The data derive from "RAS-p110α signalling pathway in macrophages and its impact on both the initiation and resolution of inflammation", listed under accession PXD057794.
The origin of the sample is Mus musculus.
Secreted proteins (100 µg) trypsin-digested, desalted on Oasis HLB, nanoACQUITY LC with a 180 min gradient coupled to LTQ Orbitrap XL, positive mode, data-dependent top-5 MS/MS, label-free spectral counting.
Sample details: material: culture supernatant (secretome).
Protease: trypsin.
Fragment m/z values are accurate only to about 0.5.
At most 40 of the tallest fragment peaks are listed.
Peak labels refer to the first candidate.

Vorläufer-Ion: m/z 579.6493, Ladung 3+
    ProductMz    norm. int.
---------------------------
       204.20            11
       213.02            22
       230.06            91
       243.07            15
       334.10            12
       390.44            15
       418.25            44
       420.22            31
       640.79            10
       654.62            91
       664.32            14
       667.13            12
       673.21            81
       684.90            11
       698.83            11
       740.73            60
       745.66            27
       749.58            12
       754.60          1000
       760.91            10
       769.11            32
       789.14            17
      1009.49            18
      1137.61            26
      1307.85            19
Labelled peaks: 213.02 is y2-NH3 | 230.06 is y2 | 420.22 is y7-H2O++ | 673.21 is b13++ | 740.73 is y13++ | 745.66 is b14-H2O++ | 754.60 is b14++ | 769.11 is y14++
Top candidate: SIGIQKPVGHVDIYPN
Posterior probability: 90%
Precursor error: +0.2 ppm
Share of listed intensity explained: 79%
Bond coverage: 4 of 15
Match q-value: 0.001
From protein: Lipoprotein lipase (Lpl, P11152)
Protein's organism: Mus musculus
Precursor neutral mass: 1735.926 Da
Order not shown by the fragments: S1-I2, I4-I13, P15-N16